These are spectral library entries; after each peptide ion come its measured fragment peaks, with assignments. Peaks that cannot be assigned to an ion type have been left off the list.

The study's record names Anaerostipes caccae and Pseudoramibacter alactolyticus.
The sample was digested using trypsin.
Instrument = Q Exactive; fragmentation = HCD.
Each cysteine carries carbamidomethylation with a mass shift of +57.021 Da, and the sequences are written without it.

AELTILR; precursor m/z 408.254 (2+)
74.061; 7.9 [immonium T],
84.045; 8.9 [immonium E-H2O],
86.097; 100.0 [immonium L/I],
102.055; 26.1 [immonium E],
112.087; 3.3 [immonium R-NH3],
158.092; 3.7 [y1-NH3],
173.092; 61.4 [a2],
175.119; 22.2 [y1],
187.145; 7.1 [internal LT-CO],
197.129; 3.9 [internal LT-H2O],
201.087; 42.6 [b2],
215.140; 9.4 [internal LT],
271.177; 6.9 [y2-NH3],
288.203; 13.0 [y2],
310.213; 3.7 [internal LTI-H2O],
328.226; 2.7 [internal LTI],
401.287; 14.1 [y3],
502.336; 38.5 [y4],
615.419; 46.3 [y5]
Conf.: almost certain, 99%

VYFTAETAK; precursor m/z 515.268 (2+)
72.081; 75.0 [immonium V],
84.045; 7.2 [immonium E-H2O],
84.081; 14.2 [immonium K-NH3],
102.056; 3.0 [immonium E],
120.081; 18.8 [immonium F],
129.103; 30.8 [y1-H2O],
130.087; 3.0 [y1-NH3],
136.076; 100.0 [immonium Y],
145.098; 2.0 [internal TA-CO],
147.113; 8.1 [y1],
173.092; 3.6 [internal TA],
201.088; 2.1 [internal AE],
218.150; 5.2 [y2],
221.128; 2.1 [internal FT-CO],
231.112; 2.4 [internal FT-H2O],
235.144; 67.9 [a2],
249.124; 2.8 [internal FT],
263.139; 15.7 [b2],
284.124; 3.0 [internal TAE-H2O],
302.134; 3.6 [internal TAE],
319.197; 13.0 [y3],
430.231; 2.5 [y4-H2O],
448.239; 6.6 [y4],
519.279; 13.7 [y5],
620.327; 24.1 [y6],
749.378; 6.1 [y7-H2O],
767.394; 44.8 [y7],
930.457; 10.4 [y8]
Conf.: almost certain, 99%

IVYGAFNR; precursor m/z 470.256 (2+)
72.081; 29.9 [immonium V],
86.097; 100.0 [immonium L/I],
87.056; 2.7 [immonium N],
112.088; 3.8 [immonium R-NH3],
120.081; 4.6 [immonium F],
136.076; 27.8 [immonium Y],
158.092; 2.9 [y1-NH3],
175.119; 8.4 [y1],
185.165; 67.3 [a2],
213.160; 17.9 [b2],
221.092; 4.0 [internal YG],
272.136; 5.1 [y2-NH3],
289.161; 5.5 [y2],
292.131; 3.1 [internal YGA],
358.209; 2.6 [b3-H2O],
436.228; 3.5 [y3],
507.268; 8.7 [y4],
564.289; 30.2 [y5],
710.326; 5.8 [y6-NH3],
727.353; 76.8 [y6]
Conf.: almost certain, 99%

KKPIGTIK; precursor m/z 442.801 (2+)
70.066; 18.4 [immonium P],
84.081; 100.0 [immonium K-NH3],
86.097; 15.0 [immonium L/I],
101.108; 12.9 [a1],
129.103; 70.7 [y1-H2O],
130.086; 10.8 [y1-NH3],
147.113; 19.3 [y1],
257.198; 9.6 [b2],
369.213; 11.0 [internal PIGT],
378.754; 6.7 [y7^2],
418.267; 5.9 [y4],
628.403; 62.5 [y6],
756.497; 13.3 [y7]
Conf.: almost certain, 99%

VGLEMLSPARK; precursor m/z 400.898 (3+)
84.045; 5.3 [immonium E-H2O],
84.081; 12.3 [immonium K-NH3],
86.097; 100.0 [immonium L/I],
102.055; 14.3 [immonium E],
104.053; 12.9 [immonium M],
129.102; 15.7 [a2],
130.086; 3.5 [y1-NH3],
143.118; 58.3 [internal GL-CO],
147.113; 5.1 [y1],
157.098; 15.7 [b2],
171.113; 50.9 [internal GL],
185.092; 4.6 [internal SP],
201.123; 3.4 [internal LS],
215.139; 7.1 [internal LE-CO],
217.137; 7.1 [internal ML-CO],
233.095; 8.3 [internal EM-CO],
236.155; 21.1 [y4^2],
243.134; 16.6 [internal LE],
245.131; 4.7 [internal ML],
261.089; 9.1 [internal EM],
270.180; 3.4 [b3],
270.666; 2.6 [y5-H2O^2],
279.672; 6.9 [y5^2],
286.189; 3.2 [y2-NH3],
300.155; 34.7 [internal GLE],
325.197; 4.1 [internal PAR],
356.163; 3.9 [internal LEM-H2O],
371.229; 3.1 [a4],
374.173; 5.0 [internal LEM],
374.250; 7.0 [y3],
399.223; 7.2 [b4],
431.195; 7.7 [internal GLEM],
454.273; 10.4 [y4-NH3],
457.251; 12.0 [y8-H2O^2],
466.253; 6.1 [y8^2],
471.304; 76.4 [y4],
502.271; 3.8 [a5],
530.262; 5.3 [b5],
541.305; 2.6 [y5-NH3],
551.309; 15.3 [y10^2],
558.337; 77.0 [y5],
653.407; 2.8 [y6-H2O],
671.420; 49.1 [y6],
802.462; 31.2 [y7],
913.487; 2.9 [y8-H2O],
914.486; 3.2 [y8-NH3],
931.503; 19.1 [y8]
Conf.: almost certain, 99%